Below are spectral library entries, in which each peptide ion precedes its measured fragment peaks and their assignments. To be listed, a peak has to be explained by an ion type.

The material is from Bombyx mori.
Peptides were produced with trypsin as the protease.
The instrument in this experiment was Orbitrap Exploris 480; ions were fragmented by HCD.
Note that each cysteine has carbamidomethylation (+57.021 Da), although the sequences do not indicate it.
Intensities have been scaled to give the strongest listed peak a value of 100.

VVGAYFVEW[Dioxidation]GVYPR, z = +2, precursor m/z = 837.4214
157.097 9 int(VG)
159.093 14 Imm-W
171.150 99 a2+
175.120 23 y1+
199.145 47 b2+
228.135 26 int(VGA)
233.130 10 int(YP-CO)
255.146 13 y2-NH3+
256.167 70 b3+
261.124 13 int(YP)
272.173 38 y2+
292.130 28 int(GAY)
299.209 19 a4+
327.204 20 b4+
391.200 15 int(VGAY)
418.211 8 y3-NH3+
435.237 23 y3+
439.199 10 int(GAYF)
591.328 21 y5+
792.376 35 y6-NH3+
809.397 32 y6+
938.441 69 y7+
1037.508 77 y8+
1184.579 100 y9+
1347.644 60 y10+
1418.685 10 y11+
1475.702 76 y12+
P(correct): 90%

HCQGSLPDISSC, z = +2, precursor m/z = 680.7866
173.129 4 int(SL-CO)
175.072 3 int(SS)
179.049 100 y1+
201.124 9 int(SL)
213.088 29 int(PD)
248.071 8 y2-H2O+
266.081 57 y2+
298.098 18 b2+
298.176 8 int(SLP)
326.172 12 int(LPD)
335.103 7 y3-H2O+
353.114 15 y3+
408.146 6 b3-H2O+
413.205 7 int(SLPD)
426.158 6 b3+
483.180 4 b4+
552.201 10 b5-H2O+
570.211 11 b5+
655.300 14 a6+
665.283 27 b6-H2O+
678.275 13 y6+
683.295 51 b6+
877.369 4 b8-H2O+
895.376 44 b8+
980.467 9 a9+
990.448 4 b9-H2O+
1008.461 11 b9+
1077.482 6 b10-H2O+
1095.485 7 b10+
P(correct): 99%

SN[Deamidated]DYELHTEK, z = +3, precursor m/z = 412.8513
129.103 27 y1-H2O+
130.087 22 y1-NH3+
136.076 100 Imm-Y
147.113 30 y1+
185.056 21 b2-H2O+
203.067 19 b2+
231.062 17 int(N[Deamidated]D)
239.114 8 int(HT)
251.103 32 int(DY-CO)
251.151 7 int(LH)
257.635 5 y4++
258.146 7 y2-H2O+
265.118 11 int(YE-CO)
276.157 6 y2+
279.099 6 int(DY)
293.114 12 int(YE)
314.180 8 y5++
318.092 4 b3+
352.199 4 int(LHT)
369.695 5 y6-H2O++
377.204 22 y3+
380.196 6 int(ELH)
394.125 4 int(N[Deamidated]DY)
408.144 3 int(DYE)
460.231 14 y7++
481.242 6 int(ELHT)
496.252 10 y4-H2O+
514.263 23 y4+
517.745 7 y8++
543.259 3 int(YELH)
566.257 3 y9-H2O++
575.256 4 y9++
609.335 6 y5-H2O+
627.352 35 y5+
738.379 10 y6-H2O+
756.391 31 y6+
901.436 4 y7-H2O+
919.456 10 y7+
1034.492 4 y8+
P(correct): 98%